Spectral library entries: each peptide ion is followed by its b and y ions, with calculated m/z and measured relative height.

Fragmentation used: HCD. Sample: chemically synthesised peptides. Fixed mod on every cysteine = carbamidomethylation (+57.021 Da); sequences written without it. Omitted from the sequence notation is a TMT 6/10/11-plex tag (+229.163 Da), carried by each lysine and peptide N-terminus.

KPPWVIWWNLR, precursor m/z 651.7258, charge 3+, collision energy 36
- 175.12 | 577 "y1+",
- 288.20 | 77 "y2+",
- 294.22 | 692 "b1++",
- 342.74 | 269 "b2++",
- 402.25 | 77 "y3+",
- 484.31 | 999 "b4++",
- 533.84 | 884 "b5++",
- 587.43 | 692 "b1+",
- 588.33 | 346 "y4+",
- 590.39 | 884 "b6++",
- 635.35 | 38 "y9++",
- 683.43 | 384 "b7++",
- 683.87 | 538 "y10++",
- 774.40 | 768 "y5+",
- 833.49 | 115 "b9++",
- 887.49 | 845 "y6+",
- 890.03 | 38 "b10++",
- 967.61 | 77 "b4+",
- 986.56 | 500 "y7+",
- 1066.68 | 77 "b5+",
- 1172.64 | 154 "y8+",
- 1179.77 | 77 "b6+",
- 1269.69 | 307 "y9+",
- 1366.74 | 845 "y10+"

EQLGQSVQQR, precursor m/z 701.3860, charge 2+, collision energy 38
- 175.12 | 809 "y1+",
- 303.18 | 170 "y2+",
- 359.21 | 999 "b1+",
- 431.24 | 160 "y3+",
- 487.27 | 859 "b2+",
- 530.30 | 120 "y4+",
- 600.36 | 509 "b3+",
- 617.34 | 210 "y5+",
- 657.38 | 310 "b4+",
- 745.40 | 90 "y6+",
- 785.44 | 450 "b5+",
- 802.42 | 589 "y7+",
- 872.47 | 529 "b6+",
- 915.50 | 330 "y8+",
- 971.54 | 310 "b7+",
- 1043.56 | 440 "y9+",
- 1099.59 | 200 "b8+",
- 1227.65 | 170 "b9+"

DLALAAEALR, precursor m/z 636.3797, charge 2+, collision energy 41
- 175.12 | 999 "y1+",
- 288.20 | 70 "y2+",
- 345.20 | 859 "b1+",
- 359.24 | 460 "y3+",
- 458.28 | 390 "b2+",
- 488.28 | 60 "y4+",
- 529.32 | 749 "b3+",
- 559.32 | 100 "y5+",
- 630.36 | 200 "y6+",
- 642.40 | 809 "b4+",
- 713.44 | 819 "b5+",
- 743.44 | 160 "y7+",
- 784.48 | 509 "b6+",
- 814.48 | 280 "y8+",
- 913.52 | 410 "b7+",
- 927.56 | 669 "y9+",
- 984.56 | 160 "b8+"

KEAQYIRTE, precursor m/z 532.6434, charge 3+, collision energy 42
- 148.06 | 150 "y1+",
- 249.11 | 130 "y2+",
- 294.22 | 100 "b1++",
- 358.74 | 300 "b2++",
- 394.26 | 170 "b3++",
- 405.21 | 70 "y3+",
- 458.29 | 999 "b4++",
- 518.29 | 120 "y4+",
- 539.82 | 480 "b5++",
- 596.36 | 240 "b6++",
- 681.36 | 150 "y5+",
- 809.42 | 110 "y6+",
- 880.45 | 220 "y7+",
- 1009.49 | 130 "y8+"

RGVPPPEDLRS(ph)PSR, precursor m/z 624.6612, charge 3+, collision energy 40
- 175.12 | 999 "y1+",
- 193.64 | 50 "b1++",
- 222.15 | 70 "b2++",
- 262.15 | 170 "y2+",
- 271.68 | 160 "b3++",
- 320.21 | 769 "b4++",
- 359.20 | 649 "y3+",
- 368.74 | 549 "b5++",
- 386.27 | 140 "b1+",
- 398.20 | 350 "y6++",
- 417.26 | 130 "b6++",
- 443.29 | 140 "b2+",
- 481.78 | 110 "b7++",
- 539.30 | 300 "b8++",
- 542.36 | 300 "b3+",
- 673.89 | 90 "b10++",
- 962.56 | 120 "b7+",
- 1077.59 | 639 "b8+"

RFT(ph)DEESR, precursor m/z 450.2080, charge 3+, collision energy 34
- 175.12 | 290 "y1+",
- 193.64 | 350 "b1++",
- 262.15 | 999 "y2+",
- 267.17 | 80 "b2++",
- 386.27 | 50 "b1+",
- 391.19 | 370 "y3+",
- 415.19 | 220 "b4++",
- 479.72 | 130 "b5++",
- 520.24 | 739 "y4+",
- 544.24 | 130 "b6++",
- 635.26 | 430 "y5+"

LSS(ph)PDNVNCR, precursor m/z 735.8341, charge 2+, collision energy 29
- 175.12 | 190 "y1+",
- 335.15 | 50 "y2+",
- 343.25 | 330 "b1+",
- 430.29 | 140 "b2+",
- 449.19 | 80 "y3+",
- 548.26 | 90 "y4+",
- 597.28 | 80 "b3+",
- 662.30 | 669 "y5+",
- 809.36 | 250 "b5+",
- 874.38 | 999 "y7+",
- 1022.48 | 50 "b7+"

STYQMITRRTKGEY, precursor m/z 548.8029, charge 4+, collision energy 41
- 182.08 | 150 "y1+",
- 317.20 | 200 "b1+",
- 418.25 | 999 "b2+",
- 456.25 | 50 "b9+++",
- 491.78 | 75 "y6++",
- 537.97 | 25 "y11+++",
- 581.31 | 624 "b3+",
- 592.32 | 50 "y12+++",
- 605.83 | 25 "b8++",
- 620.35 | 75 "y8++",
- 626.00 | 175 "y13+++",
- 676.90 | 25 "y9++",
- 709.37 | 375 "b4+",
- 725.40 | 100 "y4+",
- 734.40 | 300 "b10++",
- 742.42 | 50 "y10++",
- 806.45 | 25 "y11++",
- 826.45 | 75 "y5+",
- 840.41 | 75 "b5+"

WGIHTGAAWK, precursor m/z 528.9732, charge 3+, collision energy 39
- 317.20 | 10 "y3++",
- 362.21 | 360 "b4++",
- 376.28 | 639 "y1+",
- 412.73 | 160 "b5++",
- 416.25 | 70 "b1+",
- 441.25 | 320 "b6++",
- 473.27 | 500 "b2+",
- 476.76 | 220 "b7++",
- 500.28 | 30 "y7++",
- 512.28 | 70 "b8++",
- 562.36 | 609 "y2+",
- 586.36 | 999 "b3+",
- 633.39 | 390 "y3+",
- 704.43 | 150 "y4+",
- 723.41 | 100 "b4+",
- 761.45 | 330 "y5+",
- 862.50 | 190 "y6+",
- 881.48 | 20 "b6+",
- 952.52 | 20 "b7+"

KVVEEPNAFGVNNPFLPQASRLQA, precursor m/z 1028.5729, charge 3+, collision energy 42
- 218.11 | 10 "y2+",
- 294.22 | 60 "b1++",
- 331.20 | 10 "y3+",
- 343.75 | 150 "b2++",
- 393.29 | 190 "b3++",
- 435.74 | 20 "y8++",
- 457.81 | 390 "b4++",
- 487.30 | 40 "y4+",
- 522.33 | 609 "b5++",
- 570.86 | 350 "b6++",
- 574.33 | 100 "y5+",
- 587.43 | 400 "b1+",
- 627.88 | 999 "b7++",
- 645.37 | 110 "y6+",
- 663.40 | 509 "b8++",
- 686.50 | 250 "b2+",
- 736.93 | 90 "b9++",
- 765.44 | 170 "b10++",
- 773.43 | 60 "y7+",
- 785.56 | 200 "b3+",
- 814.97 | 20 "b11++",
- 870.48 | 819 "y8+",
- 914.61 | 300 "b4+",
- 983.56 | 180 "y9+",
- 1043.65 | 340 "b5+",
- 1130.63 | 70 "y10+",
- 1227.68 | 330 "y11+",
- 1254.75 | 80 "b7+",
- 1325.78 | 60 "b8+",
- 1341.73 | 50 "y12+",
- 1455.77 | 60 "y13+",
- 1529.87 | 20 "b10+",
- 1611.86 | 20 "y15+"